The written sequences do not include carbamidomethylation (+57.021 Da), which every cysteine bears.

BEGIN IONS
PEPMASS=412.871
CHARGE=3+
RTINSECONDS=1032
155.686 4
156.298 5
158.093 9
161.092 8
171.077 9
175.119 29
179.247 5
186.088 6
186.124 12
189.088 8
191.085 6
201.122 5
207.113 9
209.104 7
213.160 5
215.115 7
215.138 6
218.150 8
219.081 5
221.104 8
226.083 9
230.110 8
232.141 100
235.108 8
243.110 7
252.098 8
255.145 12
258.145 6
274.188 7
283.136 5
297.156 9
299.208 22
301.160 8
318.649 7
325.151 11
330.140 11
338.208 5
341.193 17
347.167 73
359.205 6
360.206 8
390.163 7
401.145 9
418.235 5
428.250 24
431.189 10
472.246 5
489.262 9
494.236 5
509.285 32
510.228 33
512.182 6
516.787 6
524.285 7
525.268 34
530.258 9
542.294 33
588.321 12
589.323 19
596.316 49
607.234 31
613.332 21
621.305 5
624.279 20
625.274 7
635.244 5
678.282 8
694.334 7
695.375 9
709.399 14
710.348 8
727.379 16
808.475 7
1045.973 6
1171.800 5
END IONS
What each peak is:
175.119  y1 +R
232.141  y2 +G
347.167  y3 +N[+0.9840]
510.228  y4 +Y
624.279  y5 +N
186.124  b2 +KG
299.208  b3 +I
428.250  b4 +E
542.294  b5 +N
613.332  b6 +A
727.379  b7 +N
158.093  y1-NH3
215.115  y2-NH3
330.140  y3-NH3
678.282  y6-NH3
524.285  b5-H2O
525.268  b5-NH3
710.348  b7-NH3
494.236  b9-H2O++
186.088  internal NA
Suggested sequence: KGIENANYN[+0.9840]GR
ID confidence: confident, 99%
Close rivals: none
Elemental formula: C51H81N17O19
Monoisotopic mass: 1235.5895 Da
Share of listed intensity explained: 48%
Source protein: Uncharacterized protein aq_616 (aq_616, O66868)
Location: 55-65
Protein's organism: Aquifex aeolicus
Precursor neutral mass: 1235.591 Da
Order taken from the database: K1-G2

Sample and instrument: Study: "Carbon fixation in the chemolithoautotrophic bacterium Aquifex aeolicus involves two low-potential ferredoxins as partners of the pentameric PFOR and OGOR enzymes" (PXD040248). Species sampled: Aquifex aeolicus. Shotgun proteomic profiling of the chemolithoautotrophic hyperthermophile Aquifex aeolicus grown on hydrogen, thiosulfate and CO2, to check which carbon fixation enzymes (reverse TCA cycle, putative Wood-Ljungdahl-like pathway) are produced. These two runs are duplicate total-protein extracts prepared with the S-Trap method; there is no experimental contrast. The sample: strain: VF5; material: cells; medium: SME mineral medium with thiosulfate under H2/CO2; time: late exponential phase; extract: total protein extract (5% SDS), S-Trap digestion. Protease used: trypsin. The mass spectrometer used was Q Exactive, with HCD as the fragmentation method.